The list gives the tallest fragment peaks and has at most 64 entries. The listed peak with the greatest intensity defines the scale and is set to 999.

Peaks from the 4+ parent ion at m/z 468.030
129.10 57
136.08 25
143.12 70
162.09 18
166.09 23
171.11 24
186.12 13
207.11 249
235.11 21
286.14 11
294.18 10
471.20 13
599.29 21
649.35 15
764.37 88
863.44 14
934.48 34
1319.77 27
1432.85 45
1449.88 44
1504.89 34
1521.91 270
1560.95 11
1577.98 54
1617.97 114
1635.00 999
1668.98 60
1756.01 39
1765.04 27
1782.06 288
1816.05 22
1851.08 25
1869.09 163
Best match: SFGKLFRKSFLRNRL
Confidence: probable
Modified residues: none | Calculated mass: 1868.0897 Da | Bonds covered: 4 of 14 | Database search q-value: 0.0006 | Source protein: RB1-inducible coiled-coil protein 1 (RB1CC1, Q8TDY2) | Protein's organism: Homo sapiens | Precursor neutral mass: 1868.091 Da
Labelled peaks: [(186.12, "int(GK)"), (207.11, "a2"), (235.11, "b2"), (1319.77, "y10-NH3"), (1432.85, "y11-NH3"), (1449.88, "y11"), (1560.95, "y12-NH3"), (1577.98, "y12"), (1617.97, "y13-NH3"), (1635.00, "y13"), (1765.04, "y14-NH3"), (1782.06, "y14"), (1869.09, "parent")]

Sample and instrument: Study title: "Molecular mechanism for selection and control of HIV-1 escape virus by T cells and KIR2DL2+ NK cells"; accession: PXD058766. The study's record names Homo sapiens and Human immunodeficiency virus 1. Experimental condition: strain: CD4.221-C*12:02; material: B lymphoblastoid cells; treatment: HIV-1 NL4-3 PolV472A infection; genotype: virus Pol V472A mutant; time: 3 days post infection; extract: HLA class I peptides (W6/32 immunoprecipitation); fraction: even fraction pool. No digest: the peptides were measured without adding a protease. The instrument used was Q Exactive HF.